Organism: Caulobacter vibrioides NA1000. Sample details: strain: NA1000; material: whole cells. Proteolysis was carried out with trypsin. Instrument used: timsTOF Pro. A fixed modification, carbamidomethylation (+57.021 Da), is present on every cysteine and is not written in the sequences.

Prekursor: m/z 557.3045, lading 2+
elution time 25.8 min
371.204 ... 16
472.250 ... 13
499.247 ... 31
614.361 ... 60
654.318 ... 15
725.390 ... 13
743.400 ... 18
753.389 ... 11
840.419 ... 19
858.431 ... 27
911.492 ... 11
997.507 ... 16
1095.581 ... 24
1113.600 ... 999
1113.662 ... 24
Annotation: 614.361 -> y6 | 743.400 -> y7 | 858.431 -> y8 | 371.204 -> b3 | 654.318 -> b6 | 753.389 -> b7 | 840.419 -> b8 | 725.390 -> y7-H2O | 997.507 -> y9-NH3 | 1113.600 -> prec
Candidate: VRDEPGVSVR
Est. probability: 99%
Could also be: nothing close
Modified residues: none | Theoretical neutral mass: 1112.5938 Da | Share of listed intensity explained: 92% | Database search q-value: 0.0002 | Protein: TonB-dependent outer membrane channel HutA (hutA, A0A0H3CA06) | Residues: 77-86 | Neutral mass: 1112.594 Da | Stretches of unproven order: V1-R2, P5-G6, V9-R10